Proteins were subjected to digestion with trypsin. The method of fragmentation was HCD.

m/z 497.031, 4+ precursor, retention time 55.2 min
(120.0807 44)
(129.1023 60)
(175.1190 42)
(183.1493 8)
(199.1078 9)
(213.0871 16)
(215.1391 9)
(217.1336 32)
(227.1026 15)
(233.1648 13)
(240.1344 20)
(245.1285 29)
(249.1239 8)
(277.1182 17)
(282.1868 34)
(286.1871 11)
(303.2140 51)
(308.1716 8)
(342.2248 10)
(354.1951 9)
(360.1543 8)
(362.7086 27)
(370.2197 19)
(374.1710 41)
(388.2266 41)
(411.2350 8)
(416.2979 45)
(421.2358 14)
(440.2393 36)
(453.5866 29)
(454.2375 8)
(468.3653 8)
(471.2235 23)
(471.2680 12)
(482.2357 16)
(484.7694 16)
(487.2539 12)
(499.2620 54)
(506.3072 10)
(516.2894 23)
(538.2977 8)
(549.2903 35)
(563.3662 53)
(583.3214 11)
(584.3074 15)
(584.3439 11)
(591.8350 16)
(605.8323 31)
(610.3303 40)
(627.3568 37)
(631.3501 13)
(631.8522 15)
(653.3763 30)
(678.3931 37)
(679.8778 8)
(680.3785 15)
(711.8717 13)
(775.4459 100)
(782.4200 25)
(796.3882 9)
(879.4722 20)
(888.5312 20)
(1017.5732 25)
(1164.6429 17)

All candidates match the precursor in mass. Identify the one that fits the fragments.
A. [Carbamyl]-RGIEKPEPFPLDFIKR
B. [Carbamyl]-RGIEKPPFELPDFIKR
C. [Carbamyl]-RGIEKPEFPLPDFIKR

Chosen: B ([Carbamyl]-RGIEKPPFELPDFIKR).

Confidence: firm
Assignments: 120.0807: imm F, 175.1190: y1, 213.0871: internal PD, 217.1336: internal PF-CO, 245.1285: internal PF, 249.1239: internal FE-CO, 277.1182: internal FE, 282.1868: y4++, 286.1871: y2-NH3, 303.2140: y2, 342.2248: a3, 354.1951: b6-NH3++, 360.1543: internal PDF, 362.7086: b6++, 370.2197: b3, 374.1710: internal PFE, 388.2266: y6++, 411.2350: b7++, 416.2979: y3, 421.2358: y10+++, 453.5866: y11+++, 471.2235: internal PPFE, 471.2680: a4, 482.2357: b4-NH3, 484.7694: b8++, 487.2539: internal PFEL, 499.2620: b4, 549.2903: b9++, 563.3662: y4, 584.3074: internal PPFEL, 605.8323: b10++, 610.3303: b5-NH3, 627.3568: b5, 631.3501: y10++, 631.8522: y10++ M+1, 678.3931: y5, 679.8778: y11++, 711.8717: b12++, 775.4459: y6, 888.5312: y7, 1017.5732: y8, 1164.6429: y9